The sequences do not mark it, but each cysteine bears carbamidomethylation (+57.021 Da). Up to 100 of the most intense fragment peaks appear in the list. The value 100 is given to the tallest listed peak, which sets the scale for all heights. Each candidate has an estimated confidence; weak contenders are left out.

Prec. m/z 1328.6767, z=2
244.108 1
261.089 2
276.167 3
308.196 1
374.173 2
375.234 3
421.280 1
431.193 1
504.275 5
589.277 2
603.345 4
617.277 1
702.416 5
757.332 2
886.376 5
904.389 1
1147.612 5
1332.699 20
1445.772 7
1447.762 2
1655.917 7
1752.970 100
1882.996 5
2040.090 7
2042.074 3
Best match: MELGWGTEPPLLGQMNTVVVEVTR, 0.99
Mods: none | Elemental formula: C117H190N30O36S2 | Precursor mass error: -0.5 ppm | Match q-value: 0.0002 | Protein: Uncharacterized protein (NVIE_014340, A0A060HK50) | Residues: 41-64 | Taxon: Nitrososphaera viennensis | Measured neutral mass: 2655.339 Da
Peak annotations: 244.108 internal-GW | 261.089 b2 | 276.167 y2 | 308.196 internal-PPL | 374.173 b3 | 375.234 y3 | 421.280 internal-PPLL | 431.193 b4 | 504.275 y4 | 589.277 a5 | 603.345 y5 | 617.277 b5 | 702.416 y6 | 757.332 b7-H2O | 886.376 b8-H2O | 904.389 b8 | 1147.612 y10 | 1332.699 y12 | 1445.772 y13 | 1655.917 y15 | 1752.970 y16 | 2040.090 y19

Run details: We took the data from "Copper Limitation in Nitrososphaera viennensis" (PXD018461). Organism: Nitrososphaera viennensis EN76. Conditions of this sample: strain: EN76; material: cells; treatment: copper limitation (TETA chelator); time: 13 days; extract: TRIzol protein extract. Digestion of the proteins employed trypsin. Analysis was carried out on Q Exactive Plus. The peak lists were processed by MaxQuant, which moves fragments of known charge to their 1+ m/z.